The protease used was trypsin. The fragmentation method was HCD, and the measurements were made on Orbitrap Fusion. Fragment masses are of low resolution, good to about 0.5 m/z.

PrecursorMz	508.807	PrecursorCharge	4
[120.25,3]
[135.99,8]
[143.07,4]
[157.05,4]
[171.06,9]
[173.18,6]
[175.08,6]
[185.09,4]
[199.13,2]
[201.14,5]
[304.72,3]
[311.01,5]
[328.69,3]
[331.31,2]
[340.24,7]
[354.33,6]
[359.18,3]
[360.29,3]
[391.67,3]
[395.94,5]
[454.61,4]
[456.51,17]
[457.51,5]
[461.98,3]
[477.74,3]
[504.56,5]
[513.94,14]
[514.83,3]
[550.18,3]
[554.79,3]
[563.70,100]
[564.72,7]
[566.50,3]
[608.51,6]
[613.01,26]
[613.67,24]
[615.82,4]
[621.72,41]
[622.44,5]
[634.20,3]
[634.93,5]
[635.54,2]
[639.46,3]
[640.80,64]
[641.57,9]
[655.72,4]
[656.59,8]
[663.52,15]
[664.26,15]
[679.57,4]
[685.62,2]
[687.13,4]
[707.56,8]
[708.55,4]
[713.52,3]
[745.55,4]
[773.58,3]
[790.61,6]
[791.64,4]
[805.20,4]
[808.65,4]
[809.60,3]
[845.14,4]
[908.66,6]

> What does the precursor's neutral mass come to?
Applying (m/z − 1.00728) × 4 yields 2031.199 Da.

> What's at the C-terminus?
Arginine (R).

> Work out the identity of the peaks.
171.06 (b2), 175.08 (y1), 456.51 (y8^2), 513.94 (y9^2), 563.70 (y10^2), 608.51 (b6), 613.01 (y11^2), 621.72 (y17^3), 640.80 (y18^3), 656.59 (y6), 663.52 (y12^2), 707.56 (b7), 708.55 (b7 13C), 790.61 (b8-H2O), 805.20 (y15^2), 808.65 (b8)

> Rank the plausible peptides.
LGPRPSVTVVDRVPSLALR, probability 99%

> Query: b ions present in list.
b2, b6, b7 and b8.

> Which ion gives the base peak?
The identity of the m/z 563.70 peak is y10^2: the last 10 residues (VDRVPSLALR), charge 2+.

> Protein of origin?
Putative inositol monophosphatase family protein (TK0001_5316, A0A2N9AX37), residues 200 to 218 (other genes whose proteins hold it: 1).

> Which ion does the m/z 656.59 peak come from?
m/z 656.59 = y6; the last 6 residues (PSLALR), charge 1+.